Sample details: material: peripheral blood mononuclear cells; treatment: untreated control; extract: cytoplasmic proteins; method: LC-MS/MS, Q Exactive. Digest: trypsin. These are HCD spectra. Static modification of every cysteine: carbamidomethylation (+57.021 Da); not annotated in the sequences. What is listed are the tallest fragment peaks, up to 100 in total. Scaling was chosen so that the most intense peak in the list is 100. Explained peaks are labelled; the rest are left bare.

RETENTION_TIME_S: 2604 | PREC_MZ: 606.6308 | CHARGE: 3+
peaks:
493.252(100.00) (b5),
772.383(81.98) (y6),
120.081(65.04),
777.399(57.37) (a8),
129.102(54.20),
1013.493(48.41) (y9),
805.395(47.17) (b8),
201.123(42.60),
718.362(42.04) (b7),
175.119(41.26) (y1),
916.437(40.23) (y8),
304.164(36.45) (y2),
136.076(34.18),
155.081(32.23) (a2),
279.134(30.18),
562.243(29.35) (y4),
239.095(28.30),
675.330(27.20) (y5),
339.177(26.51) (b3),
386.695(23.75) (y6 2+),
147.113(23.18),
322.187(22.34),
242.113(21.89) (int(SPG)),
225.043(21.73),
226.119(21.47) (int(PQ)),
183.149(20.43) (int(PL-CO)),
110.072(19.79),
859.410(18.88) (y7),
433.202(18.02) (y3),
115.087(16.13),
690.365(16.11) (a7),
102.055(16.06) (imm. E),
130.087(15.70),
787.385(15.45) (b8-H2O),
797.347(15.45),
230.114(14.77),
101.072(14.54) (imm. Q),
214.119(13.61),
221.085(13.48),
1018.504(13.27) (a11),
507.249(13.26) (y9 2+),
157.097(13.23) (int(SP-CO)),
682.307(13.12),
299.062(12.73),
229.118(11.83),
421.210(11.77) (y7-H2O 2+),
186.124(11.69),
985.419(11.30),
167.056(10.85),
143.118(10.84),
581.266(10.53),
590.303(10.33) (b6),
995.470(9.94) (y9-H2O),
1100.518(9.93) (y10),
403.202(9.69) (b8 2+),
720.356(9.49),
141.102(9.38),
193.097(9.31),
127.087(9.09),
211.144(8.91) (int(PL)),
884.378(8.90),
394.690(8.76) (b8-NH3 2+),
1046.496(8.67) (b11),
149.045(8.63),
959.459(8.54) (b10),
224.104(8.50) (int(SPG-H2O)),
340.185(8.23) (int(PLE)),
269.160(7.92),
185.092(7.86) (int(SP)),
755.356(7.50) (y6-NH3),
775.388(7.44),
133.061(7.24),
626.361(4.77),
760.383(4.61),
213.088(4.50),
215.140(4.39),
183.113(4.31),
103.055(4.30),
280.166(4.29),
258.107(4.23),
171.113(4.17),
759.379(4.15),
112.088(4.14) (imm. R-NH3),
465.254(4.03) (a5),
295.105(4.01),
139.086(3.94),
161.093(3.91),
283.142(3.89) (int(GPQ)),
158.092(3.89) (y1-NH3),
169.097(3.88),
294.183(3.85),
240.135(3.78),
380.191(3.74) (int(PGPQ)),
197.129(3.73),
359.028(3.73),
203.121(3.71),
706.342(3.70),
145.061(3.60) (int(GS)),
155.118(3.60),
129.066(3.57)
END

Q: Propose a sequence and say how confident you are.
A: [Gln->pyro-Glu]-QARPGPQSPGSPLEEER
How sure: firm, 99%

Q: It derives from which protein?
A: Putative neutrophil cytosol factor 1B (NCF1B, A6NI72), residues 339 to 355 (not unique: other genes encoding it, 2).

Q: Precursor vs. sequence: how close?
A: With a calculated m/z of 606.6307, the error comes to +0.1 ppm.

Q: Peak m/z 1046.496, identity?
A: m/z 1046.496 is identified as b11, representing the first 11 residues (QARPGPQSPGS), charge 1+.